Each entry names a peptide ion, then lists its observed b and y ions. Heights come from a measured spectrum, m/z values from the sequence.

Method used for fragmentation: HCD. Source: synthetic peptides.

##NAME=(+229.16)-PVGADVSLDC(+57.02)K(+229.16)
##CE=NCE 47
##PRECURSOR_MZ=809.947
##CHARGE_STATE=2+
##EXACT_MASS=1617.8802
        #   peak_mz    height       ion
        1   327.223       150        b1
        2   376.276       440        y1
        3   426.291       490        b2
        4   483.313       460        b3
        5   536.306       679        y2
        6   554.350       200        b4
        7   651.333       140        y3
        8   669.377       999        b5
        9   764.417        60        y4
       10   768.445       100        b6
       11   851.449        60        y5
       12   855.477        80        b7
       13   950.518        40        y6

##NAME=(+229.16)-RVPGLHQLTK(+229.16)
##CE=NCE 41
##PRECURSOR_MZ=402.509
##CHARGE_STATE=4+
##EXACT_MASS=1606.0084
        #   peak_mz    height       ion
        1   193.639       150     b1^2+
        2   239.165        10     y2^2+
        3   243.174        20     b2^2+
        4   291.700        30     b3^2+
        5   297.190        60     b6^3+
        6   320.211       559     b4^2+
        7   339.877        50     b7^3+
        8   376.276       669        y1
        9   376.753       529     b5^2+
       10   386.271       160        b1
       11   411.254        40     b9^3+
       12   428.266        20     y5^2+
       13   445.282       470     b6^2+
       14   477.323       999        y2
       15   485.340        50        b2
       16   509.311        80     b7^2+
       17   582.393        20        b3
       18   590.407       220        y3
       19   639.414       260        b4
       20   718.466        30        y4
       21   752.498       370        b5
       22   889.557        30        b6

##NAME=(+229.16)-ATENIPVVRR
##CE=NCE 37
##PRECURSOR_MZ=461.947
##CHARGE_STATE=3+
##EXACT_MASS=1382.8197
        #   peak_mz    height       ion
        1   175.119       260        y1
        2   301.207        80        b1
        3   313.708       250     y5^2+
        4   331.220        20        y2
        5   370.250        30     y6^2+
        6   402.255       160        b2
        7   427.272        30     y7^2+
        8   430.288        40        y3
        9   491.793        10     y8^2+
       10   529.357        60        y4
       11   531.298       569        b3
       12   542.317        30     y9^2+
       13   605.361        30     b9^2+
       14   626.410       380        y5
       15   645.341       999        b4
       16   739.494        10        y6
       17   758.425       100        b5
       18   853.537        10        y7

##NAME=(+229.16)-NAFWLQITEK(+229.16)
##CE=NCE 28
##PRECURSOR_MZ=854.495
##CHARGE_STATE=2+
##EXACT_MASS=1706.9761
        #   peak_mz    height       ion
        1   344.213       569        b1
        2   376.276       869        y1
        3   415.250       709        b2
        4   505.318       330        y2
        5   562.319       999        b3
        6   606.366       809        y3
        7   719.450       509        y4
        8   748.398       839        b4
        9   847.509       749        y5
       10   861.482       829        b5
       11   960.593       729        y6
       12   989.541       490        b6
       13  1102.625       430        b7
       14  1146.672       569        y7
       15  1203.672       140        b8
       16  1293.740       320        y8
       17  1332.715       190        b9
       18  1364.778       230        y9

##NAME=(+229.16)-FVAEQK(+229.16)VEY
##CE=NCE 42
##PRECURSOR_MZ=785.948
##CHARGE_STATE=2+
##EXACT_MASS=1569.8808
        #   peak_mz    height       ion
        1   182.081        40        y1
        2   377.239       999        b1
        3   476.307       599        b2
        4   547.344       480        b3
        5   581.355       220     b6^2+
        6   630.889        60     b7^2+
        7   676.387       529        b4
        8   695.411        60     b8^2+
        9   767.450       180        y4
       10   804.445       340        b5
       11   895.509       100        y5
       12  1024.551        60        y6
       13  1095.588       100        y7
       14  1194.657        70        y8

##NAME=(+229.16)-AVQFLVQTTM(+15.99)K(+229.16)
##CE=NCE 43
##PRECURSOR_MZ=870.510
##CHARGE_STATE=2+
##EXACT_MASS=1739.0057
        #   peak_mz    height       ion
        1   301.207       999        b1
        2   376.276       340        y1
        3   400.276       669        b2
        4   523.311        10        y2
        5   528.334       859        b3
        6   624.359        20        y3
        7   675.403       699        b4
        8   788.487       549        b5
        9   853.465        20        y5
       10   887.555       220        b6
       11  1015.614        80        b7
       12  1116.661        20        b8

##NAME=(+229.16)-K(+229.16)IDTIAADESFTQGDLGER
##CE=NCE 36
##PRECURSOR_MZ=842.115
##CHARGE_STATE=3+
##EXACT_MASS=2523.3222
        #   peak_mz    height       ion
        1   175.119       300        y1
        2   294.218        40     b1^2+
        3   304.162        20        y2
        4   350.760        30     b2^2+
        5   361.183        60        y3
        6   408.273       999     b3^2+
        7   458.797       480     b4^2+
        8   474.267       470        y4
        9   515.339       290     b5^2+
       10   550.858       390     b6^2+
       11   586.376       140     b7^2+
       12   587.428        40        b1
       13   643.890       470     b8^2+
       14   646.315       110        y6
       15   708.411       170     b9^2+
       16   751.927       130    b10^2+
       17   774.374       110        y7
       18   815.539       100        b3
       19   875.422       200        y8
       20   916.587        80        b4
       21  1022.490       100        y9
       22  1029.671        40        b5
       23  1100.708        40        b6
       24  1109.522       160       y10
       25  1175.613        50    b18^2+
       26  1238.565       100       y11
       27  1286.772        40        b8
       28  1353.592        70       y12
       29  1424.629        70       y13
       30  1495.666        70       y14
       31  1608.750        20       y15
       32  1709.798        40       y16

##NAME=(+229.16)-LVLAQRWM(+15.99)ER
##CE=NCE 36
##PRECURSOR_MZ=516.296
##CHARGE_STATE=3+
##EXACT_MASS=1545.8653
        #   peak_mz    height       ion
        1   175.119       862        y1
        2   304.162       126        y2
        3   343.254       400        b1
        4   442.323       999        b2
        5   451.197        53        y3
        6   455.805       400     b6^2+
        7   548.845       126     b7^2+
        8   553.282        11     y8^2+
        9   555.407       799        b3
       10   602.816        84     y9^2+
       11   622.363        74     b8^2+
       12   626.444       431        b4
       13   637.276       105        y4
       14   686.884       105     b9^2+
       15   754.502       126        b5

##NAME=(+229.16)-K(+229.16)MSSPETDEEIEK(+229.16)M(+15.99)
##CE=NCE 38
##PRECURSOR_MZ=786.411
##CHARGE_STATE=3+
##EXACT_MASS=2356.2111
        #   peak_mz    height       ion
        1   166.053        60        y1
        2   294.218        80     b1^2+
        3   359.738       120     b2^2+
        4   403.254       290     b3^2+
        5   446.770       420     b4^2+
        6   495.296        20     b5^2+
        7   523.311       110        y2
        8   559.818       509     b6^2+
        9   587.428       150        b1
       10   610.341       160     b7^2+
       11   652.354       130        y3
       12   667.855       999     b8^2+
       13   718.469        60        b2
       14   732.376       470     b9^2+
       15   796.898       559    b10^2+
       16   805.501        90        b3
       17   853.440       110    b11^2+
       18   892.533       160        b4
       19   894.480        20        y5
       20   917.961        80    b12^2+
       21  1023.523        30        y6
       22  1118.628        50        b6
       23  1334.703        30        b8
       24  1592.788        30       b10